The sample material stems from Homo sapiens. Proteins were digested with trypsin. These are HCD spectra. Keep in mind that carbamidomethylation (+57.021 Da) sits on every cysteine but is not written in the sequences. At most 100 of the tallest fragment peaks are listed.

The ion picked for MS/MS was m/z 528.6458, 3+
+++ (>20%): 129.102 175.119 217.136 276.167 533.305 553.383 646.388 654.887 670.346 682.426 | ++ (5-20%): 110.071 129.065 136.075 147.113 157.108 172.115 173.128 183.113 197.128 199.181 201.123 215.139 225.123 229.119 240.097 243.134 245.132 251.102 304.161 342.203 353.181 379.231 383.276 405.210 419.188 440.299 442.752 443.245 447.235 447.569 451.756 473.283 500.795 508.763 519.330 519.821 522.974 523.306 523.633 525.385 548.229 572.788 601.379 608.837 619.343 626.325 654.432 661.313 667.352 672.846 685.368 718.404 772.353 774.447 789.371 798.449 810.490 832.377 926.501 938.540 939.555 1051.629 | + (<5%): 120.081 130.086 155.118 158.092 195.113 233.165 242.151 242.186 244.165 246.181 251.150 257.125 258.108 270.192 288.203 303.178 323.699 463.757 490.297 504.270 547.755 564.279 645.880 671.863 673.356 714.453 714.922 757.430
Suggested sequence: RILGLEQQLKETR
Chance of being right: 0.99
Next best: none
Chemical formula: C68H122N22O21
Monoisotopic mass: 1582.9155 Da
Error: +0.1 ppm
Intensity explained: 52%
Cleavages seen: 11 of 12
Source protein: Cingulin (CGN, Q9P2M7)
Species: Homo sapiens
Observed mass: 1582.916 Da
Order taken from the database: R1-I2
Assignments: 175.12 y1, 276.17 y2, 405.21 y3, 533.31 y4, 646.39 y5, 323.70 y5(2+), 774.45 y6, 451.76 y7(2+), 270.19 b2, 383.28 b3, 440.30 b4, 553.38 b5, 682.43 b6, 810.49 b7, 938.54 b8, 1051.63 b9, 654.89 b11(2+), 157.11 y1-H2O, 158.09 y1-NH3, 442.75 y7-H2O(2+), 443.25 y7-NH3(2+), 645.88 b11-H2O(2+), 525.39 a5, 654.43 a6, 522.97 precursor-NH3(3+), 215.14 int(LE-CO), 225.12 int(LE-H2O), 240.10 int(EQ-H2O), 242.15 int(QL), 242.19 int(LK), 243.13 int(LE), 257.13 int(QQ), 258.11 int(EQ), 523.31 precursor-NH3(3+)+i